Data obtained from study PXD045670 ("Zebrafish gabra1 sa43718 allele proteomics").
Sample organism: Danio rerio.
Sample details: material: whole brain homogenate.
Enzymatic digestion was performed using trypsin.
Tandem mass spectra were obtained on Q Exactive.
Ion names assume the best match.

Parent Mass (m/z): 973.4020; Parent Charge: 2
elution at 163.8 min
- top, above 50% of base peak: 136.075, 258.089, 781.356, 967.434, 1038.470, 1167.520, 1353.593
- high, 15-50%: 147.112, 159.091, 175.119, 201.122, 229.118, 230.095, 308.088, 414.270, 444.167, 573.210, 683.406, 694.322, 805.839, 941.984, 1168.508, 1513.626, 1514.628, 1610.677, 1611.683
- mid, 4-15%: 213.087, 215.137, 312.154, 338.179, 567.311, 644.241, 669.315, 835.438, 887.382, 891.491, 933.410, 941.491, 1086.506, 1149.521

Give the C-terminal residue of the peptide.
R (arginine).

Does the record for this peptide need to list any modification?
Yes. Mods: carbamidomethylation on C5.

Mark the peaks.
136.075 -> Y immonium | 159.091 -> W immonium | 175.119 -> y1 | 230.095 -> int(PC(+57.02)-CO) | 258.089 -> int(PC(+57.02)) | 338.179 -> y2 | 444.167 -> int(PC(+57.02)W) | 573.210 -> int(PC(+57.02)WE) | 694.322 -> y6 | 781.356 -> y7 | 805.839 -> y13++ | 887.382 -> y14++ | 967.434 -> y8 | 1038.470 -> y9 | 1149.521 -> y10-H2O | 1167.520 -> y10 | 1353.593 -> y11 | 1513.626 -> y12 | 1514.628 -> y12 isotope | 1610.677 -> y13 | 1611.683 -> y13 isotope

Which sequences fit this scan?
GDYPC(+57.02)WEAWSGNNAYR - 99%

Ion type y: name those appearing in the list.
y1, y2, y6, y7, y8, y9, y10, y11, y12, y13 and y14.

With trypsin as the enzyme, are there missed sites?
Zero.

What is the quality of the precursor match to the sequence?
Error in ppm: +2.3 (calculated m/z 973.3997).